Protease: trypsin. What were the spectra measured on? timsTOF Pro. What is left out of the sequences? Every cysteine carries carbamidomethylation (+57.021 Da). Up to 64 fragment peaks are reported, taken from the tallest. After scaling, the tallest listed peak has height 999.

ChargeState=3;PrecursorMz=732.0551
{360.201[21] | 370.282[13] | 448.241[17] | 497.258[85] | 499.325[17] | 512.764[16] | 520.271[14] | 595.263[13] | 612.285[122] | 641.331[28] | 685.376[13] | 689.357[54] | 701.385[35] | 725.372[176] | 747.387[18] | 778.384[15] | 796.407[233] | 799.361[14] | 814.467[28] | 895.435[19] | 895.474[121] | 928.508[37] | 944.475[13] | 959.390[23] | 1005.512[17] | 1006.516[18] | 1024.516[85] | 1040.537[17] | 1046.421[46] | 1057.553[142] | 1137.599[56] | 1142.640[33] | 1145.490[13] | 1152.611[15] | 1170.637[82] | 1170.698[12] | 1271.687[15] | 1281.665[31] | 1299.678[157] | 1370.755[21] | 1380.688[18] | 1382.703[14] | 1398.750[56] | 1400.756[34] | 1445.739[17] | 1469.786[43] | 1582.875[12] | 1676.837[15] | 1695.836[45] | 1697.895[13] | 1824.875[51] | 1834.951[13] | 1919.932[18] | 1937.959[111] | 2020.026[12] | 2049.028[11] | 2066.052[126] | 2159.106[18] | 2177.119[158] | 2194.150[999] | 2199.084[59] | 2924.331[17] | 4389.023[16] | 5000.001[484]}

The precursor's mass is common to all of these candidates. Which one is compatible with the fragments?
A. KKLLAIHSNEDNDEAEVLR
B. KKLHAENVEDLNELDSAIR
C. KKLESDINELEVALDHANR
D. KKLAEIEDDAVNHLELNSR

Option C, KKLESDINELEVALDHANR. Matched fragment ions of the b and y series: 6 for A, 5 for B, 30 for C and 6 for D.

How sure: very strong, 99%
Assignments: 360.201 is y3, 497.258 is y4, 612.285 is y5, 725.372 is y6, 796.407 is y7, 895.474 is y8, 448.241 is y8++, 1024.516 is y9, 512.764 is y9++, 1137.599 is y10, 1380.688 is y12, 747.387 is y13++, 1695.836 is y15, 1824.875 is y16, 1937.959 is y17, 2066.052 is y18, 689.357 is y18+++, 370.282 is b3, 499.325 is b4, 701.385 is b6, 814.467 is b7, 928.508 is b8, 1057.553 is b9, 1170.637 is b10, 1299.678 is b11, 1398.750 is b12, 1469.786 is b13, 1582.875 is b14, 1697.895 is b15, 1834.951 is b16, 2020.026 is b18, 595.263 is y5-NH3, 1006.516 is y9-H2O, 1919.932 is y17-H2O, 2049.028 is y18-NH3, 520.271 is b9-H2O++, 1281.665 is b11-H2O, 1142.640 is a10, 1271.687 is a11, 1370.755 is a12, 2194.150 is precursor